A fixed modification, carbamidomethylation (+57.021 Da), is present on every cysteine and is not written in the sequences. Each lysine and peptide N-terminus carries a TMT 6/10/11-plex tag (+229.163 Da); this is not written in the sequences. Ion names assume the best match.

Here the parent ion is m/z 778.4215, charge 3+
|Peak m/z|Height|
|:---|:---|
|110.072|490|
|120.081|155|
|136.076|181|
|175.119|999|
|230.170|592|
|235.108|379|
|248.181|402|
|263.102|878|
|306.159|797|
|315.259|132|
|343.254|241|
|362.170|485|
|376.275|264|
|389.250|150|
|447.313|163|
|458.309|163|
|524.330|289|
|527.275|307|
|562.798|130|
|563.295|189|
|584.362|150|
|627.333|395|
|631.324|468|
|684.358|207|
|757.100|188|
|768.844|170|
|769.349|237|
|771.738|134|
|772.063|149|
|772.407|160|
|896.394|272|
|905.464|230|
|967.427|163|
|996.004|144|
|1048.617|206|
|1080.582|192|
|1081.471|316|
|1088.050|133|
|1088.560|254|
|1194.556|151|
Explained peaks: y1 +R (175.119) | y4 +LVH (524.330) | y10^2 (627.333) | y16^2 (996.004) | b1 +I (343.254) | b7 (1080.582) | b13^2 (905.464) | a1 (315.259) | immonium H (110.072) | immonium F (120.081) | immonium Y (136.076) | whole tag (230.170)
Best candidate: IYFALQDETLRDDLVHR (0.60)

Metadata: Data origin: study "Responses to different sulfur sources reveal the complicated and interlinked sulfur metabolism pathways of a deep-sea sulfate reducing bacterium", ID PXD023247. Sampled organism(s): Oceanidesulfovibrio marinus. Recorded for this sample: run type: fraction series; strain: CS1; material: cells. Protease for the digest: trypsin. Setup: Q Exactive Plus, HCD.